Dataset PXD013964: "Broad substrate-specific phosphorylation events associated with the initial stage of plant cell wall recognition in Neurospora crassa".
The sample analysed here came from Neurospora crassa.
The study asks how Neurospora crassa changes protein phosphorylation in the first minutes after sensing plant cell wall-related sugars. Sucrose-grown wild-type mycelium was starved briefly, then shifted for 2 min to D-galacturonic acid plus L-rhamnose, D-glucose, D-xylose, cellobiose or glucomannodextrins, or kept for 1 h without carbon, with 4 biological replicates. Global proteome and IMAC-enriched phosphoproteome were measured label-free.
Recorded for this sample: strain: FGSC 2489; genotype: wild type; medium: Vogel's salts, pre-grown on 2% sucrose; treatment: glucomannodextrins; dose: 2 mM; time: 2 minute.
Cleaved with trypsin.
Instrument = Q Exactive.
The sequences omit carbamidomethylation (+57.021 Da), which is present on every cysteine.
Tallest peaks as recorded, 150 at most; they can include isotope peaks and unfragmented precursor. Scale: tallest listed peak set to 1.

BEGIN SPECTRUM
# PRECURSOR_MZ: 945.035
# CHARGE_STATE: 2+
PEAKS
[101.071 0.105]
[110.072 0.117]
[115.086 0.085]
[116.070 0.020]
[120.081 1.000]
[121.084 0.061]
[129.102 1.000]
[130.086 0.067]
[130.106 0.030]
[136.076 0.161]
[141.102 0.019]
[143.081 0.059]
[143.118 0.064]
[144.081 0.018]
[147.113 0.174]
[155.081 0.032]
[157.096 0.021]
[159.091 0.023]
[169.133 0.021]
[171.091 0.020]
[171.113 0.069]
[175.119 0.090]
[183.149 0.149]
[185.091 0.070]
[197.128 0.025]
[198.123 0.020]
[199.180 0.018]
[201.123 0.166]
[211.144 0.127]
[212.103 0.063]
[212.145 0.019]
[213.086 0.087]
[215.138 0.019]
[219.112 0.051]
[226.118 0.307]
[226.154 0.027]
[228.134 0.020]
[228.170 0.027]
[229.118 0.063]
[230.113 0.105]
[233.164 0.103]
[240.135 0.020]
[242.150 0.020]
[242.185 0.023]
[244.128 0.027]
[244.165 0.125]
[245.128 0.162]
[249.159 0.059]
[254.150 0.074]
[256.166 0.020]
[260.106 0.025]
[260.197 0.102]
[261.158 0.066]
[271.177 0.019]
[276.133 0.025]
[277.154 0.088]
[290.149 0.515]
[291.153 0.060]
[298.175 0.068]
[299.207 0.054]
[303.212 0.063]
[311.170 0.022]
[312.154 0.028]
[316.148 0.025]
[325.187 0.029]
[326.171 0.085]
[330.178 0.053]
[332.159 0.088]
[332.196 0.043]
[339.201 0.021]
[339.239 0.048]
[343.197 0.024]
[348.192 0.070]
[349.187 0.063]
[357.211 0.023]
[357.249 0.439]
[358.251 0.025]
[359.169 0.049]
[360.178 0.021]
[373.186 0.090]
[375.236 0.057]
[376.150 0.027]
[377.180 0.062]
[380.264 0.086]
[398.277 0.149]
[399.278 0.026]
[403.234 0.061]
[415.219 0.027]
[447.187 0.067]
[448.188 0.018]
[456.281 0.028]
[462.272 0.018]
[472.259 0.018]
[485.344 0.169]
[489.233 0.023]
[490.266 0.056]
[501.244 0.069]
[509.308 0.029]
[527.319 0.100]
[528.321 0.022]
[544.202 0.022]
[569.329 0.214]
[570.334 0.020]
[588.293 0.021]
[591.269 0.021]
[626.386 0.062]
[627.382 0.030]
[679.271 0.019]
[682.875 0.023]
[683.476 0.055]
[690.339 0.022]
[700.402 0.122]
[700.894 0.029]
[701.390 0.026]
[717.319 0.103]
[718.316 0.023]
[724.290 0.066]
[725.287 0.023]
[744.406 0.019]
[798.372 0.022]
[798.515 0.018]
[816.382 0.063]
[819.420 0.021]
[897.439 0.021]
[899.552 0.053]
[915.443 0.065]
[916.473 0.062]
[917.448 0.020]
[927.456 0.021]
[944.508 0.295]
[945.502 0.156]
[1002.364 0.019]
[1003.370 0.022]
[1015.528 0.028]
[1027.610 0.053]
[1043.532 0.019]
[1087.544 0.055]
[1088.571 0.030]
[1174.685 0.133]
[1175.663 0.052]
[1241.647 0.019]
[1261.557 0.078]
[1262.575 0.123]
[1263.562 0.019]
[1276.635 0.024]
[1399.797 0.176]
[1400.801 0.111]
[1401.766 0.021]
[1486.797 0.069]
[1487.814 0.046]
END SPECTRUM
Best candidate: AAFLSPQFQTDVVKPLK 0.99
PTMs: none
Explained intensity: 48%
Backbone bonds with an ion: 13 of 16
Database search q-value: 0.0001
Order not shown by the fragments: P6-Q7
Marked peaks:
- Q immonium, 101.071
- a2, 115.086
- F immonium, 120.081
- F immonium iso1, 121.084
- y1-H2O, 129.102
- y1-NH3, 130.086
- y1-H2O iso1, 130.106
- b2, 143.081
- y1, 147.113
- y2-H2O, 242.185
- y2, 260.197
- b3, 290.149
- b3 iso1, 291.153
- int LSP, 298.175
- int TDV, 316.148
- int FLS-H2O, 330.178
- int AFL, 332.196
- y3-H2O, 339.239
- int FLS, 348.192
- y3, 357.249
- y3 iso1, 358.251
- int FQT-H2O, 359.169
- int PQF, 373.186
- a4, 375.236
- int FQT, 377.180
- b4, 403.234
- int TDVV, 415.219
- a5, 462.272
- b5-H2O, 472.259
- y4, 485.344
- b5, 490.266
- int PQFQ, 501.244
- y6, 683.476
- y12 2+, 700.402
- int PQFQTD, 717.319
- int PQFQTD iso1, 718.316
- y7, 798.515
- y8, 899.552
- y9, 1027.610
- y10, 1174.685
- y12, 1399.797
- y12 iso1, 1400.801